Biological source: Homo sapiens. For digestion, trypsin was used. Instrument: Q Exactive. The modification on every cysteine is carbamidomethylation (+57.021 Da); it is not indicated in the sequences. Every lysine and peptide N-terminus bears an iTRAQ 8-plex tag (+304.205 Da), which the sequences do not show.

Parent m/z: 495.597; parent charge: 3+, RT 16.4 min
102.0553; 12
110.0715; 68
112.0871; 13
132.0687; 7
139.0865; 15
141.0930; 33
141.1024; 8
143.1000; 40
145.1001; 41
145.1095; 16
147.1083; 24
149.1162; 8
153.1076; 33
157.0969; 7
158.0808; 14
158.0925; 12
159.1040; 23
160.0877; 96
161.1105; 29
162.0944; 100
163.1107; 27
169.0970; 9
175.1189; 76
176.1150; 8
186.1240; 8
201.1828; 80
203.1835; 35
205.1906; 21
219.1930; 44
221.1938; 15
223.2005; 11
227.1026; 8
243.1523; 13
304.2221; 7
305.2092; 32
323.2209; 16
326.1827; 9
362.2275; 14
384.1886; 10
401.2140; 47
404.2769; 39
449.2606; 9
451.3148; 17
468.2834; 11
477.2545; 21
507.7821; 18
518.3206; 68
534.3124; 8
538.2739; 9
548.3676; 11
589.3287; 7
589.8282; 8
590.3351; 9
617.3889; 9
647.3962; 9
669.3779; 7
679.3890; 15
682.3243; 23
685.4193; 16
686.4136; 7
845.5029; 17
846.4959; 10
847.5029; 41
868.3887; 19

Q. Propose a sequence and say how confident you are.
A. VNVGEGSHPER
Conf.: 0.99

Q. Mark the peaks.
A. 102.0553: imm(E), 110.0715: imm(H), 112.0871: imm(R-NH3), 158.0925: y1-NH3, 175.1189: y1, 305.2092: tag ion, 384.1886: y3-NH3, 401.2140: y3, 404.2769: b1, 518.3206: b2, 538.2739: y4, 617.3889: b3, 682.3243: y6, 868.3887: y8